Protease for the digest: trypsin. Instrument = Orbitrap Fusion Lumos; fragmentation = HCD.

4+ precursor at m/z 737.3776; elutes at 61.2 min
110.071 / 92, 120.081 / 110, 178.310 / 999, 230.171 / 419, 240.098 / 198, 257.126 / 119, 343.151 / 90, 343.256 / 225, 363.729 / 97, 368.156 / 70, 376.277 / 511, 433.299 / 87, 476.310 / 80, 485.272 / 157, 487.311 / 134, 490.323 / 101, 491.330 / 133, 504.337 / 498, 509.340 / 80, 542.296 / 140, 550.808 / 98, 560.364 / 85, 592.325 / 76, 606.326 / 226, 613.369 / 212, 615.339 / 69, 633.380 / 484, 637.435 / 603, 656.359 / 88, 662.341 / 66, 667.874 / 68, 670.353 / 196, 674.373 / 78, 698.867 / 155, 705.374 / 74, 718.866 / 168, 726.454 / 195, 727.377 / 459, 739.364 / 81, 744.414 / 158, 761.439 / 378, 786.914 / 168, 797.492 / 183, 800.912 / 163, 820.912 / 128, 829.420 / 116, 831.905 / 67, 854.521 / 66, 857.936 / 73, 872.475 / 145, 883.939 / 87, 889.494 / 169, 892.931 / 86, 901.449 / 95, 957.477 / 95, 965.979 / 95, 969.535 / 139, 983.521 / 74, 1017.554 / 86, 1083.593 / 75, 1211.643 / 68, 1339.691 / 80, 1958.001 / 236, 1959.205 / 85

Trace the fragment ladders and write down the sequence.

Since the precursor at m/z 737.3776 has charge 4+, its neutral mass is 2945.481 Da.

y series, C-terminal residue first, counted from water plus a proton (19.018):
y1 376.277: +357.259 = K(+229.16)
y2 504.337: +128.060 = Q
y3 633.380: +129.043 = E
y4 761.439: +128.059 = Q
y5 889.494: +128.055 = Q
y6 1017.554: +128.060 = Q
What remains between the final y ion and the whole peptide (MH+)? 1928.93 = a stretch of undetermined residues

The b series is read from the N-terminus and starts from a proton (1.007):
b2 476.310: +475.303 = possibly F + V, after taking off the terminal +229.16 (order not shown)
b3 613.369: +137.059 = H
b4 726.454: +113.085 = L/I
b5 797.492: +71.038 = A
b6 854.521: +57.029 = G
b7 969.535: +115.014 = possibly D
b8 1083.593: +114.058 = N
b9 1211.643: +128.050 = Q
b10 1339.691: +128.048 = Q

Given the precursor mass, the b ion at 1339.691 and the y ion at 1017.554 break bonds that are 590.25 apart: a stretch of undetermined residues

Putting the steps together: (475.303 Da)HLAG(115.014 Da)NQQ(590.25 Da)QQQEQK[+229.1629]. This is not a full sequence. Read L as L or I.

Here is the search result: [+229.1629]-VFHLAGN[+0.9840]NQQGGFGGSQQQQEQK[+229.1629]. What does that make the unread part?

475.303 = [+229.1629]-VF (calculated 475.300)
115.014 = N[+0.9840] (calculated 115.027)
590.25 = GGFGGSQ (calculated 590.245)
Total: 2945.479 Da calculated, 2945.481 Da from the precursor.

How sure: very strong, 98%
Matched peaks: 110.071 is immonium H; 120.081 is immonium F; 230.171 is cleaved tag; 257.126 is internal-QQ; 363.729 is b4++; 376.277 is y1+; 476.310 is b2+; 485.272 is b7++; 487.311 is y2-NH3+; 504.337 is y2+; 542.296 is b8++; 606.326 is b9++; 613.369 is b3+; 633.380 is y3+; 670.353 is b10++; 698.867 is b11++; 718.866 is b12-NH3++; 726.454 is b4+; 727.377 is b12++; 744.414 is y4-NH3+; 761.439 is y4+; 797.492 is b5+; 800.912 is b13++; 820.912 is b14-NH3++; 829.420 is b14++; 854.521 is b6+; 857.936 is b15++; 872.475 is y5-NH3+; 889.494 is y5+; 892.931 is b16-NH3++; 901.449 is b16++; 969.535 is b7+; 1017.554 is y6+; 1083.593 is b8+; 1211.643 is b9+; 1339.691 is b10+